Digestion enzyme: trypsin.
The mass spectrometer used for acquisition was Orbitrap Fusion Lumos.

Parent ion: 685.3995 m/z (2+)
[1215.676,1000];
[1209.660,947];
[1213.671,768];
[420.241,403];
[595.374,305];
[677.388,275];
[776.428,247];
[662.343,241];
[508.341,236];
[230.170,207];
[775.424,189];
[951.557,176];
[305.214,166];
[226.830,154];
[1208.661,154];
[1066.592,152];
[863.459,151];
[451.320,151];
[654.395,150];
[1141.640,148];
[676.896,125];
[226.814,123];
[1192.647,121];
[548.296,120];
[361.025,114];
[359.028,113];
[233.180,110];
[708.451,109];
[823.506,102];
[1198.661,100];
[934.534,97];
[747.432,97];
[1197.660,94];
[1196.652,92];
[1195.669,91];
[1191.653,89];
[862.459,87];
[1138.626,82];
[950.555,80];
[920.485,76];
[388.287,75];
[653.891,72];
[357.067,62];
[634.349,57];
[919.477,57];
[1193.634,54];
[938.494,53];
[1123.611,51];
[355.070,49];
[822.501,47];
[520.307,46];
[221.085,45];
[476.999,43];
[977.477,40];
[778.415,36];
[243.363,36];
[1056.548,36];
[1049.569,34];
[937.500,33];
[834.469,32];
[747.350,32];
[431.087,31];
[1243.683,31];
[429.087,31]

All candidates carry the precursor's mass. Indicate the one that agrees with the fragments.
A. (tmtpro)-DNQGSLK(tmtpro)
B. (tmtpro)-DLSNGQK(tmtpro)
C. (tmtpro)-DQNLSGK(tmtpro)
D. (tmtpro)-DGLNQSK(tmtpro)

Select C ((tmtpro)-DQNLSGK(tmtpro)). Match counts for b and y ions: 6 for A, 4 for B, 12 for C and 4 for D.

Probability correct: 99%
Peak labels: 305.214 is intact tag, 420.241 is b1, 451.320 is y1, 508.341 is y2, 520.307 is a2, 548.296 is b2, 595.374 is y3, 634.349 is a3, 662.343 is b3, 708.451 is y4, 747.432 is a4, 775.424 is b4, 822.501 is y5, 834.469 is a5, 862.459 is b5, 919.477 is b6, 950.555 is y6